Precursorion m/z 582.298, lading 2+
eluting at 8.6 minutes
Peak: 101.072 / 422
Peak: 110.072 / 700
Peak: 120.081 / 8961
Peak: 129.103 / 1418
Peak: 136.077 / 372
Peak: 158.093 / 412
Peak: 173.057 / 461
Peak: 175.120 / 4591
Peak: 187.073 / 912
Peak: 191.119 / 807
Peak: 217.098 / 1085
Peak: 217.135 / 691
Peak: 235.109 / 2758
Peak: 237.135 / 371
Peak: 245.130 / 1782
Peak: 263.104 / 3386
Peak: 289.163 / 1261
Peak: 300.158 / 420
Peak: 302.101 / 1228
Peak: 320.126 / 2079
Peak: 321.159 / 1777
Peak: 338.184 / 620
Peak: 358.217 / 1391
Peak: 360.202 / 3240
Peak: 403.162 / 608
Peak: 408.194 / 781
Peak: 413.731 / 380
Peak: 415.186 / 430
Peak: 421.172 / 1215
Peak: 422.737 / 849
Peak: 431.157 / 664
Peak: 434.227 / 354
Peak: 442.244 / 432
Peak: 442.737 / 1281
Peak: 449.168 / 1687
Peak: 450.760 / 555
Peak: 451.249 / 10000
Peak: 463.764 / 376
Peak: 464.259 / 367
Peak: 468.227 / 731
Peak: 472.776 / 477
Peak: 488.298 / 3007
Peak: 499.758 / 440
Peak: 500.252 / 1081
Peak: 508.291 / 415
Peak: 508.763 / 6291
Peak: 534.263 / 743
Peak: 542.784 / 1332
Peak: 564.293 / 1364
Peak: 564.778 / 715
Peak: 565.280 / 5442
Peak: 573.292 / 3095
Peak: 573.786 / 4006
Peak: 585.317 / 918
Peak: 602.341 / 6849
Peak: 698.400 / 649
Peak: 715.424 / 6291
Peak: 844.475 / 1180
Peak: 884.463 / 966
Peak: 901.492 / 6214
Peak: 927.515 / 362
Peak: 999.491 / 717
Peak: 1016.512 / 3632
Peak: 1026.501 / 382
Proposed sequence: FDGELNKANR
Confidence: near certain
Molecular formula: C49H78N16O17
Backbone bonds with an ion: 9 of 9
Stretches of unproven order: none
Annotation:
Peak: 101.072 / 422 n/a
Peak: 110.072 / 700 n/a
Peak: 120.081 / 8961 immonium F
Peak: 129.103 / 1418 n/a
Peak: 136.077 / 372 n/a
Peak: 158.093 / 412 y1-NH3
Peak: 173.057 / 461 int(DG)
Peak: 175.120 / 4591 y1
Peak: 187.073 / 912 int(GE)
Peak: 191.119 / 807 n/a
Peak: 217.098 / 1085 n/a
Peak: 217.135 / 691 n/a
Peak: 235.109 / 2758 a2
Peak: 237.135 / 371 n/a
Peak: 245.130 / 1782 n/a
Peak: 263.104 / 3386 b2
Peak: 289.163 / 1261 y2
Peak: 300.158 / 420 int(GEL)
Peak: 302.101 / 1228 int(DGE)
Peak: 320.126 / 2079 b3
Peak: 321.159 / 1777 n/a
Peak: 338.184 / 620 n/a
Peak: 358.217 / 1391 y6++
Peak: 360.202 / 3240 y3
Peak: 403.162 / 608 n/a
Peak: 408.194 / 781 n/a
Peak: 413.731 / 380 y7-H2O++
Peak: 415.186 / 430 int(DGEL)
Peak: 421.172 / 1215 a4
Peak: 422.737 / 849 y7++
Peak: 431.157 / 664 b4-H2O
Peak: 434.227 / 354 n/a
Peak: 442.244 / 432 y8-H2O++
Peak: 442.737 / 1281 y8-NH3++
Peak: 449.168 / 1687 b4
Peak: 450.760 / 555 n/a
Peak: 451.249 / 10000 y8++
Peak: 463.764 / 376 n/a
Peak: 464.259 / 367 n/a
Peak: 468.227 / 731 n/a
Peak: 472.776 / 477 n/a
Peak: 488.298 / 3007 y4
Peak: 499.758 / 440 y9-H2O++
Peak: 500.252 / 1081 y9-NH3++
Peak: 508.291 / 415 n/a
Peak: 508.763 / 6291 y9++
Peak: 534.263 / 743 n/a
Peak: 542.784 / 1332 n/a
Peak: 564.293 / 1364 n/a
Peak: 564.778 / 715 n/a
Peak: 565.280 / 5442 n/a
Peak: 573.292 / 3095 parent-H2O++
Peak: 573.786 / 4006 parent-NH3++
Peak: 585.317 / 918 y5-NH3
Peak: 602.341 / 6849 y5
Peak: 698.400 / 649 y6-NH3
Peak: 715.424 / 6291 y6
Peak: 844.475 / 1180 y7
Peak: 884.463 / 966 y8-NH3
Peak: 901.492 / 6214 y8
Peak: 927.515 / 362 n/a
Peak: 999.491 / 717 y9-NH3
Peak: 1016.512 / 3632 y9
Peak: 1026.501 / 382 n/a

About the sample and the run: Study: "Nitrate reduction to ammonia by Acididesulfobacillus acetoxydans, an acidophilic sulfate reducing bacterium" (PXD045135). Sample source (organism): Acididesulfobacillus acetoxydans. The sample: strain: DSM 29876; material: cells; medium: anoxic basal medium with glycerol and yeast extract; time: mid-exponential phase; treatment: sulfate as electron acceptor (20 mM sulfate). The proteins underwent trypsin digestion. The fragmentation method was HCD, and the measurements were made on Orbitrap Exploris 480.